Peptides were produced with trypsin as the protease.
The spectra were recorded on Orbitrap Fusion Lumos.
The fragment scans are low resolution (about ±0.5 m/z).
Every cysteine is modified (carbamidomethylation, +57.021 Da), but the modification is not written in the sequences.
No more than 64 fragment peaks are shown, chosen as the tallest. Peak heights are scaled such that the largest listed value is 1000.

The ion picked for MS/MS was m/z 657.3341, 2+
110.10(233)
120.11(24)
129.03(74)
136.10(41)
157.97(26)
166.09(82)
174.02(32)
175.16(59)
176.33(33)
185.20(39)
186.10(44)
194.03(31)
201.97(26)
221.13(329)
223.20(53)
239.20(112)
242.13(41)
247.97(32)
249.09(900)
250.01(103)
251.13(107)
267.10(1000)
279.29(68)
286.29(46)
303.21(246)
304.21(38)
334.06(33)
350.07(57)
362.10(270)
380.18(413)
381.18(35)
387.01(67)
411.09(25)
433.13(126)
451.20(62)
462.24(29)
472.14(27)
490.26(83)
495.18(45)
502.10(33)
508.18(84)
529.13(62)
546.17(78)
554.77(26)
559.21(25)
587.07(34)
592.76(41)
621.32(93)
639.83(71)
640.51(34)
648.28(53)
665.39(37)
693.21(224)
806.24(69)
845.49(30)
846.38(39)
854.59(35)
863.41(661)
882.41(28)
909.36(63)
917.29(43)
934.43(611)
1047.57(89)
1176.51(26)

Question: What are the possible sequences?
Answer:
  EHLAGLFNEQR: 99%

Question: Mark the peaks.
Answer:
ion	m/z
y1	175.16
y2	303.21
y4	546.17
y5	693.21
y7	863.41
y8	934.43
y9	1047.57
y10^2	592.76
b2	267.10
b3	380.18
b4	451.20
b5	508.18
b6	621.32
b8	882.41
y1-NH3	157.97
y4-NH3	529.13
y7-H2O	845.49
y7-NH3	846.38
b2-H2O	249.09
b3-H2O	362.10
b4-H2O	433.13
b5-H2O	490.26
a2	239.20
p-H2O^2	648.28
Imm-H	110.10
Imm-F	120.11
b3 isotope	381.18

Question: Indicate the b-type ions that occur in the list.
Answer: b2, b3, b4, b5, b6 and b8.